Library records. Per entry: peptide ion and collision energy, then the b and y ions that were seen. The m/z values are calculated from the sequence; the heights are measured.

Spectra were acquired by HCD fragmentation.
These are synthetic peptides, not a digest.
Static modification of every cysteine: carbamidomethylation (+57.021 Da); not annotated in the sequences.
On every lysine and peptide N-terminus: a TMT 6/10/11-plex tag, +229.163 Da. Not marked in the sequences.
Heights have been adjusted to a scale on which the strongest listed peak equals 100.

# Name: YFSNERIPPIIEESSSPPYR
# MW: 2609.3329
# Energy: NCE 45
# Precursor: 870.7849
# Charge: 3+
       m/z  abundance assignment
    175.12        100         y1
    393.23         71         b1
    435.24         12         y3
    513.76         42       b6²⁺
    532.29         59         y4
    540.30         50         b2
    570.31         11       b7²⁺
    618.83          8       b8²⁺
    619.32         15         y5
    627.33         34         b3
    667.36         13       b9²⁺
    706.35         10         y6
    723.90         30      b10²⁺
    741.38         38         b4
    780.44         10      b11²⁺
    793.38         29         y7
    844.96         11      b12²⁺
    922.43         21         y8
   1051.47         12         y9
   1139.60          6         b7
   1164.55         13        y10
   1374.69         13        y12
   1471.74         18        y13
//

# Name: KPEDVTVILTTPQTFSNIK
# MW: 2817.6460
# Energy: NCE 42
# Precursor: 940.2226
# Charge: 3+
       m/z  abundance assignment
    294.22          4       b1²⁺
    376.28         30         y1
    407.27          5       b3²⁺
    464.78         79       b4²⁺
    489.36         13         y2
    514.31         26       b5²⁺
    564.84        100       b6²⁺
    587.43         30         b1
    603.40          9         y3
    614.37         51       b7²⁺
    670.91         13       b8²⁺
    690.43         15         y4
    813.52          2         b3
    837.50          8         y5
    928.55         14         b4
    938.55          9         y6
   1027.62          4         b5
   1066.61          2         y7
   1128.67         10         b6
   1163.66          8         y8
   1227.73          6         b7
   1340.82          2         b8
//

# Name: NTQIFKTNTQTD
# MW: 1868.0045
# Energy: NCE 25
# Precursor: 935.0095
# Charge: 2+
       m/z  abundance assignment
    344.21         36         b1
    363.15          4         y3
    445.26         15         b2
    573.32         30         b3
    595.87         36       b6²⁺
    646.39         23       b7²⁺
    679.29          7         y6
    686.40         43         b4
    703.41         45       b8²⁺
    753.94         46       b9²⁺
    817.97        100      b10²⁺
    833.47         14         b5
    868.49         83      b11²⁺
   1036.55         13         y7
   1183.62         21         y8
   1190.73          9         b6
   1296.70          8         y9
   1424.76          5        y10
//

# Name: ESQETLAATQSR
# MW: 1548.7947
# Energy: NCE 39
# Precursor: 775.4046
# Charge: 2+
       m/z  abundance assignment
    175.12         71         y1
    262.15         18         y2
    359.21        100         b1
    390.21         13         y3
    446.24         33         b2
    491.26         13         y4
    562.29         15         y5
    574.30         23         b3
    633.33         18         y6
    703.35         36         b4
    746.42         13         y7
    804.39         38         b5
    847.46         23         y8
    917.48         23         b6
    976.51         10         y9
    988.51         25         b7
   1059.55         13         b8
   1104.56          7        y10
   1160.60          5         b9
   1191.60         21        y11
   1375.69          3        b11
//

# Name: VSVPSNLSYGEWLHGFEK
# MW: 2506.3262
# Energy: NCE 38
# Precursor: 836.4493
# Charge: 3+
       m/z  abundance assignment
    329.24         14         b1
    376.28         35         y1
    416.27         32         b2
    423.74         38       y5²⁺
    505.32         19         y2
    515.34         68         b3
    652.39         22         y3
    666.35          4       y9²⁺
    699.42         10         b5
    709.41        100         y4
    813.47         32         b6
    846.47         58         y5
    926.55         15         b7
    928.48          3      b15²⁺
    959.55         14         y6
    997.00          6      y15²⁺
   1013.58         13         b8
   1145.63          6         y7
   1176.65          4         b9
   1233.67          5        b10
   1331.69          7         y9
   1362.71         19        b11
//

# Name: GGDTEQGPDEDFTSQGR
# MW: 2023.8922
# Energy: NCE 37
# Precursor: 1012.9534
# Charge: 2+
       m/z  abundance assignment
    175.12         27         y1
    232.14         12         y2
    287.19         14         b1
    344.21          9         b2
    360.20         10         y3
    447.23         15         y4
    459.24        100         b3
    548.28         11         y5
    560.29         23         b4
    689.33         51         b5
    695.35         97         y6
    810.37         18         y7
    817.39         41         b6
    874.41         25         b7
    939.42         46         y8
    971.46          1         b8
   1054.44          2         y9
   1086.49         18         b9
   1151.50          9        y10
   1208.52         16        y11
   1215.53          4        b10
   1330.56         16        b11
   1336.58          4        y12
   1465.62          3        y13
   1477.63          1        b12
   1566.67         14        y14
   1738.72          1        y16
   1850.79          4        b16
//

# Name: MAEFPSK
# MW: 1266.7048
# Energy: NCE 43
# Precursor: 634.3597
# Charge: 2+
       m/z  abundance assignment
    361.21         65         b1
    376.28         53         y1
    432.25         48         b2
    463.31         14         y2
    560.36         90         y3
    561.29        100         b3
    707.43         32         y4
    708.36         17         b4
    836.47          9         y5
    907.51          9         y6
//

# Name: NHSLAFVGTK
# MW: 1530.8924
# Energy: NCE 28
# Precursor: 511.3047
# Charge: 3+
       m/z  abundance assignment
    241.14          2       b2²⁺
    284.66         15       b3²⁺
    341.20         26       b4²⁺
    376.28         10         y1
    376.72        100       b5²⁺
    450.25         39       b6²⁺
    477.32         12         y2
    481.27          4         b2
    499.78          7       b7²⁺
    528.30          3       b8²⁺
    534.34         80         y3
    568.30          5         b3
    633.41         23         y4
    681.39          4         b4
    752.43         13         b5
    780.48          9         y5
    851.52          5         y6
    899.49          6         b6
//

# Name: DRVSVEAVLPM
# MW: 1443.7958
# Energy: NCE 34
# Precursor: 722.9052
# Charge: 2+
       m/z  abundance assignment
    150.06          1         y1
    247.11        100         y2
    345.20          4         b1
    360.20          7         y3
    458.26         17       b6²⁺
    493.78         44       b7²⁺
    501.30          2         b2
    543.31         73       b8²⁺
    599.85         36       b9²⁺
    600.37         21         b3
    648.38          2      b10²⁺
    915.51          6         b6
    986.55         16         b7
   1085.62         25         b8
   1198.70         24         b9
//

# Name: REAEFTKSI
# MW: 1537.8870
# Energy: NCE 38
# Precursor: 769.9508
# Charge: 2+
       m/z  abundance assignment
    386.27        100         b1
    515.31         34         b2
    576.39         41         y3
    586.35         21         b3
    660.89         84       b7²⁺
    677.44         42         y4
    704.40         63       b8²⁺
    715.39         71         b4
    824.51         67         y5
    963.51         22         b6
   1024.59         41         y7
   1153.63         78         y8
//

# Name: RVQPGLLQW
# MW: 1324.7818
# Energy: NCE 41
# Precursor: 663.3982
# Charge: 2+
       m/z  abundance assignment
    205.10         23         y1
    333.16          6         y2
    355.73          6       b4²⁺
    384.24        100       b5²⁺
    386.27         30         b1
    440.78         76       b6²⁺
    485.34         13         b2
    497.32         30       b7²⁺
    561.35         15       b8²⁺
    613.40         28         b3
    767.47         77         b5
    880.56         70         b6
    993.64         32         b7
   1121.70          7         b8
//

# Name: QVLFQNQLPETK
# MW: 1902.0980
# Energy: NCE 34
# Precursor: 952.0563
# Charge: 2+
       m/z  abundance assignment
    358.23         47         b1
    376.28         19         y1
    457.30         43         b2
    477.32         24         y2
    570.38         41         b3
    606.37          2         y3
    703.42        100         y4
    717.45         21         b4
    816.50         15         y5
    845.51         13         b5
    944.56         13         y6
    959.55          9         b6
   1058.60          7         y7
   1087.61         14         b7
   1186.66          4         y8
   1200.69         12         b8
   1333.73          4         y9
   1446.82          2        y10
//

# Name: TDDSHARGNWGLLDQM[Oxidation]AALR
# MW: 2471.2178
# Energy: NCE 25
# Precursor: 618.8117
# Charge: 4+
       m/z  abundance assignment
    175.12          5         y1
    288.20          5         y2
    289.16          2       y5²⁺
    353.19          6       y6²⁺
    359.24          7         y3
    393.18          4       b5²⁺
    410.70          9       y7²⁺
    430.28         19         y4
    446.24          2         b2
    457.22          2      b10³⁺
    467.24         15       y8²⁺
    476.23         35      b11³⁺
    513.92         26      b12³⁺
    523.79          2       y9²⁺
    551.62          9      b13³⁺
    561.27          8         b3
    577.31         18         y5
    589.96         32      b14³⁺
    592.29          2       b9²⁺
    632.64         14      b15³⁺
    637.99          2      y17³⁺
    676.33          2      y18³⁺
    681.66         15      b16³⁺
    685.33          5      b10²⁺
    705.37         19         y6
    713.84         56      b11²⁺
    729.01          4      b18³⁺
    770.38        100      b12²⁺
    820.40         40         y7
    826.92         24      b13²⁺
    884.43         18      b14²⁺
    933.48         16         y8
    948.46          5      b15²⁺
   1046.57          2         y9
//